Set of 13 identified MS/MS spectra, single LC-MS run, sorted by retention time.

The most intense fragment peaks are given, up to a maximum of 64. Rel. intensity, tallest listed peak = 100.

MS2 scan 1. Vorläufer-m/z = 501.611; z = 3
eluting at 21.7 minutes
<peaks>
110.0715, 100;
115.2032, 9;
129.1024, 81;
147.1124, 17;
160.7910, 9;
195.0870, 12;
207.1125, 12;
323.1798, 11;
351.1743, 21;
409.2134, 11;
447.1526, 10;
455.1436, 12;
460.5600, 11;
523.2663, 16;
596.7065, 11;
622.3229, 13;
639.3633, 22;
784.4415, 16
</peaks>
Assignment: TGIHGGVPPRQQQK
Match confidence: strong
Modifications: none | Calculated mass: 1501.8114 Da
Fragment matches: 147.1124: y1 +K, 784.4415: y6, 409.2134: b4, 523.2663: b6 +GG, 622.3229: b7 +V, 129.1024: y1-H2O, 195.0870: HG internal, 351.1743: HGGV internal, 110.0715: H immonium

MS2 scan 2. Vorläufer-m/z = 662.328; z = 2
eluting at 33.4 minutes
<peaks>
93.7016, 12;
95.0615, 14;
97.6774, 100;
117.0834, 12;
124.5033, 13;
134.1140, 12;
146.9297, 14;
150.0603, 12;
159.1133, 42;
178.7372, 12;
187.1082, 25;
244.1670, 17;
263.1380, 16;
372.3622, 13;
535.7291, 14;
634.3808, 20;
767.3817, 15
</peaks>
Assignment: SVEENMPHRPK
Match confidence: strong
Modifications: none | Calculated mass: 1322.6401 Da
Fragment matches: 244.1670: y2 +PK, 634.3808: y5 +PHR, 187.1082: b2 +SV, 159.1133: a2

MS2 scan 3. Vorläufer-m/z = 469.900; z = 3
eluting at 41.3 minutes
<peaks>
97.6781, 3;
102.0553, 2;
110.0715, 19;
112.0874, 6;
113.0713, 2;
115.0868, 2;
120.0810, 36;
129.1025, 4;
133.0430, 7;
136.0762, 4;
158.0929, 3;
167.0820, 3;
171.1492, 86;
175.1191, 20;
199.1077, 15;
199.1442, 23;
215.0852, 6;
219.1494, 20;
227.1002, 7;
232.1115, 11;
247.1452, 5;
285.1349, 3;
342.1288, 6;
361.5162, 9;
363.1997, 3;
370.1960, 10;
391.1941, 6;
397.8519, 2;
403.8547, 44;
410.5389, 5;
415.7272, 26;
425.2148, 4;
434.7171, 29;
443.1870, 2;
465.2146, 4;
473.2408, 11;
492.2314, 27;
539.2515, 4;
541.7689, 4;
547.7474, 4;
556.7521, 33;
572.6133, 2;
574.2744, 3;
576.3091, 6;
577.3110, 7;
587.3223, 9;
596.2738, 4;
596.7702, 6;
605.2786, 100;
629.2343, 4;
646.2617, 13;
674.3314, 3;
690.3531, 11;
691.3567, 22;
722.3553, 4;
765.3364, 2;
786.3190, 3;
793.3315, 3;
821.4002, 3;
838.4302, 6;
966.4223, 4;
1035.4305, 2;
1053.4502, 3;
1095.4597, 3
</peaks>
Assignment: VVPEDEGTRYSR
Match confidence: very strong
Modifications: none | Calculated mass: 1406.6790 Da
Fragment matches: 175.1191: y1 +R, 425.2148: y3 +YS, 370.1960: y6++ +GTR, 434.7171: y7++ +E, 492.2314: y8++ +D, 556.7521: y9++ +E, 605.2786: y10++ +P, 403.8547: y10+++, 199.1442: b2 +VV, 158.0929: y1-NH3, 722.3553: y6-NH3, 966.4223: y8-NH3, 547.7474: y9-H2O++, 596.2738: y10-H2O++, 596.7702: y10-NH3++, 171.1492: a2, 342.1288: PED internal, 102.0553: E immonium, 112.0874: R-NH3 immonium, 136.0762: Y immonium

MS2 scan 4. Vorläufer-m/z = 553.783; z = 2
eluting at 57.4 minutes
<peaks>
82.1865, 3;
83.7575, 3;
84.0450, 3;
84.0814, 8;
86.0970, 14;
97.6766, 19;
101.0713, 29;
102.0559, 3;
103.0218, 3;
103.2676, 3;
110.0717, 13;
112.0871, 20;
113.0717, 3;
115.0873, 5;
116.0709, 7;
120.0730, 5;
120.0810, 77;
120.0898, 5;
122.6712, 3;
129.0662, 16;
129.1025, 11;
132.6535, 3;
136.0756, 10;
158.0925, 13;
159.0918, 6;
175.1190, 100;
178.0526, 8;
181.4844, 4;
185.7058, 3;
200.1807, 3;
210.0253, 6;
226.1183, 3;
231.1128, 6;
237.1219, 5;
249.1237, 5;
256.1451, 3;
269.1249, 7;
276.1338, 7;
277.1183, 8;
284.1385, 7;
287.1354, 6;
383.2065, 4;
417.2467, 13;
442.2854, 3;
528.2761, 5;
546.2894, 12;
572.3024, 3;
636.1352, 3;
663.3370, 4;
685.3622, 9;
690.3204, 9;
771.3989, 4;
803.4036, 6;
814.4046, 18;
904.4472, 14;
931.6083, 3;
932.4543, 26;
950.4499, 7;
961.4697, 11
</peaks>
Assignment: GAFERELER
Match confidence: very strong
Modifications: none | Calculated mass: 1105.5516 Da
Fragment matches: 175.1190: y1 +R, 417.2467: y3 +LE, 546.2894: y4 +E, 129.0662: b2 +GA, 276.1338: b3 +F, 690.3204: b6 +ERE, 803.4036: b7 +L, 932.4543: b8 +E, 158.0925: y1-NH3, 287.1354: y2-NH3, 528.2761: y4-H2O, 685.3622: y5-NH3, 814.4046: y6-NH3, 961.4697: y7-NH3, 101.0713: a2, 904.4472: a8, 249.1237: FE-CO internal, 277.1183: FE internal, 84.0450: E-H2O immonium, 86.0970: L/I immonium, 102.0559: E immonium, 112.0871: R-NH3 immonium, 120.0810: F immonium

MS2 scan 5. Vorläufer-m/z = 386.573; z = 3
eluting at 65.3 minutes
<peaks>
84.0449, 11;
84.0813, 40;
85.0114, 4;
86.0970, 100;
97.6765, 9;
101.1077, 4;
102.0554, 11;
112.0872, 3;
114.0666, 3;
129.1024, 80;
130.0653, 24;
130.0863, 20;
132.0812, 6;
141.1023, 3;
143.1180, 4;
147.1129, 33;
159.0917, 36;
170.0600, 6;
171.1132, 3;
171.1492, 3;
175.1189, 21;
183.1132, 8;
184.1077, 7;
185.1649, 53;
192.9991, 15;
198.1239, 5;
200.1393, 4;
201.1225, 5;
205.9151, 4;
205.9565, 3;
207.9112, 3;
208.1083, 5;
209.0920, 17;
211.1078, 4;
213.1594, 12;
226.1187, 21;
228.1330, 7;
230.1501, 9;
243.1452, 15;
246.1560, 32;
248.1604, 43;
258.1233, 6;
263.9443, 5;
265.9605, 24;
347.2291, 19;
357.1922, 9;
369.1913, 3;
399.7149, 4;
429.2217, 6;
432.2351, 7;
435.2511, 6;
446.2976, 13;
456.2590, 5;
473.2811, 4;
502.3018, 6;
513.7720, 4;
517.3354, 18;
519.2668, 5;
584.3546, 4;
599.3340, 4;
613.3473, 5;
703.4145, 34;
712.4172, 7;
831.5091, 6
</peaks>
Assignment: VLNKWAVVTK
Match confidence: very strong
Modifications: none | Calculated mass: 1156.6968 Da
Fragment matches: 147.1129: y1 +K, 248.1604: y2 +T, 347.2291: y3 +V, 446.2976: y4 +V, 517.3354: y5 +A, 703.4145: y6 +W, 831.5091: y7 +K, 473.2811: y8++ +N, 213.1594: b2 +VL, 712.4172: b6, 129.1024: y1-H2O, 130.0863: y1-NH3, 230.1501: y2-H2O, 185.1649: a2, 143.1180: AV-CO internal, 171.1132: AV internal, 183.1132: VT-H2O internal, 200.1393: LN-CO internal, 201.1225: VT internal, 228.1330: LN internal, 243.1452: NK internal, 258.1233: WA internal, 357.1922: WAV internal, 429.2217: NKW internal, 456.2590: WAVV internal, 84.0813: K-NH3 immonium, 86.0970: L/I immonium, 101.1077: K immonium, 159.0917: W immonium

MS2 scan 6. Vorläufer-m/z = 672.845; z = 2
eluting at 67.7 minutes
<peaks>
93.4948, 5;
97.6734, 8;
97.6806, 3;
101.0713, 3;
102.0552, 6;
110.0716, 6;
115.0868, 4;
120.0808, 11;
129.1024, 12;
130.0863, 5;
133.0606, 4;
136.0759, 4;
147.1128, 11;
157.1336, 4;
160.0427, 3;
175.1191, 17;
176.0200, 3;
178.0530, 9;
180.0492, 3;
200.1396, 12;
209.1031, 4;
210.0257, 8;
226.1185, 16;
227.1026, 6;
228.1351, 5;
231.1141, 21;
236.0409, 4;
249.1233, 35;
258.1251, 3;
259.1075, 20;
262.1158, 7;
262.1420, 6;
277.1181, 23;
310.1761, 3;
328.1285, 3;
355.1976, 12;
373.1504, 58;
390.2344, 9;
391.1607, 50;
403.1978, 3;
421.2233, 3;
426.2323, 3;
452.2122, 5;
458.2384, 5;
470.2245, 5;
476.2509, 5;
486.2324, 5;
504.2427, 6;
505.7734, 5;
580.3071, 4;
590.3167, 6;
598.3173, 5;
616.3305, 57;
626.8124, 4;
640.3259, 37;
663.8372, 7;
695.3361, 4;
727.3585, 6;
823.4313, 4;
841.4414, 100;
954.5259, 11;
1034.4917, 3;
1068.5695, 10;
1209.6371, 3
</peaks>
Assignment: EFNLPQPEKDK
Match confidence: very strong
Modifications: none | Calculated mass: 1343.6721 Da
Fragment matches: 147.1128: y1 +K, 262.1420: y2 +D, 390.2344: y3 +K, 616.3305: y5 +PE, 841.4414: y7 +PQ, 421.2233: y7++, 954.5259: y8 +L, 1068.5695: y9 +N, 277.1181: b2 +EF, 391.1607: b3 +N, 504.2427: b4 +L, 129.1024: y1-H2O, 130.0863: y1-NH3, 598.3173: y5-H2O, 727.3585: y6-NH3, 823.4313: y7-H2O, 259.1075: b2-H2O, 373.1504: b3-H2O, 486.2324: b4-H2O, 102.0552: a1, 249.1233: a2, 476.2509: a4, 663.8372: precursor-H2O++, 200.1396: NL-CO internal, 226.1185: PQ internal, 227.1026: PE internal, 228.1351: NL internal, 355.1976: PEK internal, 452.2122: PQPE internal, 470.2245: PEKD internal, 580.3071: PQPEK internal, 695.3361: PQPEKD internal, 101.0713: Q immonium, 120.0808: F immonium

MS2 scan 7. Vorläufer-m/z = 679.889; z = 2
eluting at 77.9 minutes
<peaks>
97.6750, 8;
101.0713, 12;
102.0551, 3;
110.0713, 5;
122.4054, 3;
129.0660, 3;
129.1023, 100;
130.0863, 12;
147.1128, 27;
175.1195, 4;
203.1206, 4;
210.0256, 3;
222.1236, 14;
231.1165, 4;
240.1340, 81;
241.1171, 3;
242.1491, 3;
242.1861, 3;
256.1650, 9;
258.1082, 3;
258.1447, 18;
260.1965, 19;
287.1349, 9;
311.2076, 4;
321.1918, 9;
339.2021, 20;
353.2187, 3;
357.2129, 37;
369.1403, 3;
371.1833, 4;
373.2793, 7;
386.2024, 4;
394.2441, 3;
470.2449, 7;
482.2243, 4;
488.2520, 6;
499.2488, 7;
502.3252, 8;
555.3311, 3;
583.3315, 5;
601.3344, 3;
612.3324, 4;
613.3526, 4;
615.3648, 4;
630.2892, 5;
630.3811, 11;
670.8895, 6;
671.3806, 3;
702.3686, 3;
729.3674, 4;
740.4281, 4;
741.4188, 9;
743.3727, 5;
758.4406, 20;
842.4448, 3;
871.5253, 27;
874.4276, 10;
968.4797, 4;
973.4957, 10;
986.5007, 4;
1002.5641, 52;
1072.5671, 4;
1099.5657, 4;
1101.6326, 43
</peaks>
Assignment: EKVMLQQEILK
Match confidence: very strong
Modifications: none | Calculated mass: 1357.7639 Da
Fragment matches: 147.1128: y1 +K, 260.1965: y2 +L, 373.2793: y3 +I, 502.3252: y4 +E, 630.3811: y5 +Q, 758.4406: y6 +Q, 871.5253: y7 +L, 1002.5641: y8 +M, 1101.6326: y9 +V, 615.3648: y10++ +K, 258.1447: b2 +EK, 357.2129: b3 +V, 488.2520: b4 +M, 601.3344: b5 +L, 986.5007: b8 +QQE, 129.1023: y1-H2O, 130.0863: y1-NH3, 242.1861: y2-H2O, 613.3526: y5-NH3, 740.4281: y6-H2O, 741.4188: y6-NH3, 240.1340: b2-H2O, 241.1171: b2-NH3, 339.2021: b3-H2O, 470.2449: b4-H2O, 583.3315: b5-H2O, 968.4797: b8-H2O, 102.0551: a1, 670.8895: precursor-H2O++, 671.3806: precursor-NH3++, 203.1206: VM-CO internal, 231.1165: VM internal, 242.1491: LQ internal, 258.1082: QE internal, 499.2488: LQQE internal, 101.0713: Q immonium
Another precursor seems to contribute: SAQVVGDVEAVER (2+, m/z 679.85): 175.1195: y1, 287.1349: b3, 386.2024: b4, 874.4276: y8, 973.4957: y9, 1072.5671: y10

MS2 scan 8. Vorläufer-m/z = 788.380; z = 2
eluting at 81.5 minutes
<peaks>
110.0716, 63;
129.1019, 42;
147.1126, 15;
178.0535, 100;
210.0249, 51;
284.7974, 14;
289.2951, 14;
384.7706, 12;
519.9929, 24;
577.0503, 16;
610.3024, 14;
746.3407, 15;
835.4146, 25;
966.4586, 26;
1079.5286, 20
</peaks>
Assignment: EMVHLMGSSASLGEK
Match confidence: strong
Modifications: none | Calculated mass: 1574.7433 Da
Fragment matches: 147.1126: y1 +K, 835.4146: y9, 966.4586: y10 +M, 1079.5286: y11 +L, 610.3024: b5, 129.1019: y1-H2O, 110.0716: H immonium

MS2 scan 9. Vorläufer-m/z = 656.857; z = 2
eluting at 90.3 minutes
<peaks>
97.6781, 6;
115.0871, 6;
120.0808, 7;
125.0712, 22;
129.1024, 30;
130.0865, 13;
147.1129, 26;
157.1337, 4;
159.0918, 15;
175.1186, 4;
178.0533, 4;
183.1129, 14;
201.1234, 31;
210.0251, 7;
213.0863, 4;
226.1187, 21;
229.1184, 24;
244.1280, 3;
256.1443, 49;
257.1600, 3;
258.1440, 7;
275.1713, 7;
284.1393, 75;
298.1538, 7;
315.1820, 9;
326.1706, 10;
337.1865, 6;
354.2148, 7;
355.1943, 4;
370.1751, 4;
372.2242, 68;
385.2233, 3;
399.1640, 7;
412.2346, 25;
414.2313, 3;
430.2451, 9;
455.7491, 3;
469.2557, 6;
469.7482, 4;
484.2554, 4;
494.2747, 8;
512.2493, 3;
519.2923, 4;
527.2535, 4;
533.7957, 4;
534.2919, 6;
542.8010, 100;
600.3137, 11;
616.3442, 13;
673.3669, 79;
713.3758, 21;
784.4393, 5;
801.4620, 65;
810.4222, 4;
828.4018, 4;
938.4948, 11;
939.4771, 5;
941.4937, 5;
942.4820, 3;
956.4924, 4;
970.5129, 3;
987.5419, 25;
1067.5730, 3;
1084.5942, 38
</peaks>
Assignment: LDPWKGPFPQK
Match confidence: very strong
Modifications: none | Calculated mass: 1311.6976 Da
Fragment matches: 147.1129: y1 +K, 275.1713: y2 +Q, 372.2242: y3 +P, 519.2923: y4 +F, 616.3442: y5 +P, 673.3669: y6 +G, 337.1865: y6++, 801.4620: y7 +K, 987.5419: y8 +W, 494.2747: y8++, 1084.5942: y9 +P, 542.8010: y9++, 600.3137: y10++ +D, 229.1184: b2 +LD, 326.1706: b3 +P, 512.2493: b4 +W, 941.4937: b8, 129.1024: y1-H2O, 130.0865: y1-NH3, 257.1600: y2-H2O, 258.1440: y2-NH3, 354.2148: y3-H2O, 355.1943: y3-NH3, 784.4393: y7-NH3, 970.5129: y8-NH3, 1067.5730: y9-NH3, 534.2919: y9-NH3++, 201.1234: a2, 484.2554: a4, 213.0863: DP internal, 226.1187: PQ internal, 256.1443: PW-CO internal, 284.1393: PW internal, 315.1820: WK internal, 399.1640: DPW internal, 412.2346: PWK internal, 430.2451: KGPF internal, 469.2557: PWKG internal, 713.3758: PWKGPF internal, 120.0808: F immonium, 159.0918: W immonium

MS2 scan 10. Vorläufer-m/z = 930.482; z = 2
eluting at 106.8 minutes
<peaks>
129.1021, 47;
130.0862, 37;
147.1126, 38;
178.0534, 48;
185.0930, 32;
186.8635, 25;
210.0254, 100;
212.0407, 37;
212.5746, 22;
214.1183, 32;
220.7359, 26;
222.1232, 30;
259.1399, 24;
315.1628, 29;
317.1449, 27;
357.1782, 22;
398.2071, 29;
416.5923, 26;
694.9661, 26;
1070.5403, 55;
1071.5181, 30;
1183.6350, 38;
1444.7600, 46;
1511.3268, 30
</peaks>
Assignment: GGVTTNFISEHESQLLK
Match confidence: strong
Modifications: none | Calculated mass: 1858.9425 Da
Fragment matches: 147.1126: y1 +K, 1070.5403: y9, 1183.6350: y10 +I, 1444.7600: y12 +NF, 214.1183: b3 +GGV, 315.1628: b4 +T, 129.1021: y1-H2O, 130.0862: y1-NH3, 398.2071: b5-H2O, 317.1449: TTN internal

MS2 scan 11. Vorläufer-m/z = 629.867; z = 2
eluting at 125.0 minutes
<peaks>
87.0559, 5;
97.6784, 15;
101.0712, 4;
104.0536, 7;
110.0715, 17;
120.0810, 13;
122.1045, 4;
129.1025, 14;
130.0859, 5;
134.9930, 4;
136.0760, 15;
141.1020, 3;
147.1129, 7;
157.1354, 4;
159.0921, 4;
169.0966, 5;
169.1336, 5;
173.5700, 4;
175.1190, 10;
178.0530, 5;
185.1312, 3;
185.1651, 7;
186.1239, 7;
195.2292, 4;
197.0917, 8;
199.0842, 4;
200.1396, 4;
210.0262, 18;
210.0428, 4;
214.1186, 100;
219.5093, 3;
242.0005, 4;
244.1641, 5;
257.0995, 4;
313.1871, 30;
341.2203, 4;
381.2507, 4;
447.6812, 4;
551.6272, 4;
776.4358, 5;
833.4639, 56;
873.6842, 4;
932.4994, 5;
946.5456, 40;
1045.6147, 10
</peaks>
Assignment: VNVLGFGNALVR
Match confidence: strong
Modifications: none | Calculated mass: 1257.7194 Da
Fragment matches: 175.1190: y1 +R, 776.4358: y7, 833.4639: y8 +G, 946.5456: y9 +L, 1045.6147: y10 +V, 214.1186: b2 +VN, 313.1871: b3 +V, 197.0917: b2-NH3, 186.1239: a2, 87.0559: N immonium, 120.0810: F immonium

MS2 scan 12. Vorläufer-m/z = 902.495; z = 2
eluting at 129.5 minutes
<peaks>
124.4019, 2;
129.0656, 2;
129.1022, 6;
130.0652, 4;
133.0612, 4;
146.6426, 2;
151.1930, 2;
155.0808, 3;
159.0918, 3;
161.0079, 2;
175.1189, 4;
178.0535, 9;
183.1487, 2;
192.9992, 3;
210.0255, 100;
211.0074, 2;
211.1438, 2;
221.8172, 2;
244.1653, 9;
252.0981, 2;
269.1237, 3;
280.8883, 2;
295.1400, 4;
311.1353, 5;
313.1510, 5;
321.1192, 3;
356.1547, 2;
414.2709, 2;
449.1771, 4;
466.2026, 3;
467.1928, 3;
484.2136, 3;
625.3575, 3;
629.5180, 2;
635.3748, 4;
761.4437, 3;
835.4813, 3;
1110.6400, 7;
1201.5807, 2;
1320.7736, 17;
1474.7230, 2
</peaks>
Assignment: NGPSQPLPDVITVIEPK
Match confidence: strong
Modifications: none | Calculated mass: 1802.9778 Da
Fragment matches: 244.1653: y2 +PK, 1110.6400: y10, 1320.7736: y12 +PL, 269.1237: b3 +NGP, 356.1547: b4 +S, 484.2136: b5 +Q, 129.1022: y1-H2O, 252.0981: b3-NH3, 466.2026: b5-H2O

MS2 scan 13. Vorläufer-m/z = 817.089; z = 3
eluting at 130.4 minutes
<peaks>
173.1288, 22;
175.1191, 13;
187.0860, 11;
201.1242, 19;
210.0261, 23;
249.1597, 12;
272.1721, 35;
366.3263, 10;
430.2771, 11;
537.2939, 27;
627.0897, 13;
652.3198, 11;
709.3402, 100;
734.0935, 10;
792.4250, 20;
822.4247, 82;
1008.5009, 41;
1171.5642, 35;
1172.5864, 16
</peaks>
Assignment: ISLHNKWGTLQYWLGDQHPR
Match confidence: strong
Modifications: none | Calculated mass: 2448.2451 Da
Fragment matches: 175.1191: y1 +R, 272.1721: y2 +P, 537.2939: y4 +QH, 652.3198: y5 +D, 709.3402: y6 +G, 822.4247: y7 +L, 1008.5009: y8 +W, 1171.5642: y9 +Y, 201.1242: b2 +IS, 173.1288: a2

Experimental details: Species listed for the study: Leishmania tarentolae and Trypanosoma cruzi cruzi. The enzyme used for digestion was trypsin. The mass spectrometer used was Q Exactive, with HCD as the fragmentation method.